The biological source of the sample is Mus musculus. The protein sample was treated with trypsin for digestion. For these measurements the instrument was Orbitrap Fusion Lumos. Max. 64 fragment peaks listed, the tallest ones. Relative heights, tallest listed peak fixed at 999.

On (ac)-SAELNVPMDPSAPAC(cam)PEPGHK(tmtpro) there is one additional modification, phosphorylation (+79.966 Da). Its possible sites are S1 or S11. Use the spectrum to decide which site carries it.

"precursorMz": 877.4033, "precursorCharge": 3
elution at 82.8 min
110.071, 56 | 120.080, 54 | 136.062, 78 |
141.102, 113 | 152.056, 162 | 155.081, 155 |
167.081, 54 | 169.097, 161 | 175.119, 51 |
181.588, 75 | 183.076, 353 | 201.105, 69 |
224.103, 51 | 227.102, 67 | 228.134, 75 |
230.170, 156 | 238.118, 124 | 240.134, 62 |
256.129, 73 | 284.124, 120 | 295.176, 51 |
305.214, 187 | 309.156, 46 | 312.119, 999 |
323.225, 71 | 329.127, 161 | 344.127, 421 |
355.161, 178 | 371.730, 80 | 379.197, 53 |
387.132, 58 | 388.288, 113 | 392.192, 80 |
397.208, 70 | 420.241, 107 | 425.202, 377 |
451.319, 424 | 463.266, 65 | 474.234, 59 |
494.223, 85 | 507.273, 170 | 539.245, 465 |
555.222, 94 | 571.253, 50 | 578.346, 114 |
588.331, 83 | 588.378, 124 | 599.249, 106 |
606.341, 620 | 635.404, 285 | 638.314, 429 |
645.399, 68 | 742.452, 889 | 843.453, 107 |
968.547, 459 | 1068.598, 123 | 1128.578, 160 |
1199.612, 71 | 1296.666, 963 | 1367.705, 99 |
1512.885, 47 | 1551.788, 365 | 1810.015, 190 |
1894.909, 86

The site that agrees with y12 at 1551.788 and y15 at 1894.909 is S1 and not S11. site: S1 | peptide: (ac)-S(ph)AELNVPMDPSAPAC(cam)PEPGHK(tmtpro).

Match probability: 0.99
Peaks accounted for: 110.071 is imm H | 141.102 is internal-AP-CO | 155.081 is internal-PG | 169.097 is internal-AP | 183.076 is b2-H3PO4 | 227.102 is internal-PE | 228.134 is internal-LN | 238.118 is internal-PSA-H2O | 240.134 is internal-APA | 256.129 is internal-PSA | 284.124 is internal-EPG | 305.214 is cleaved tag | 312.119 is b3-H3PO4 | 329.127 is internal-PAC(cam) | 344.127 is internal-PMD | 371.730 is y4²⁺ | 387.132 is internal-C(cam)PE | 425.202 is b4-H3PO4 | 451.319 is y1 | 539.245 is b5-H3PO4 | 555.222 is internal-PAC(cam)PE | 588.378 is y2 | 599.249 is internal-PMDPSA | 638.314 is b6-H3PO4 | 645.399 is y3 | 742.452 is y4 | 968.547 is y6 | 1128.578 is y7 | 1199.612 is y8 | 1296.666 is y9 | 1367.705 is y10 | 1551.788 is y12 | 1894.909 is y15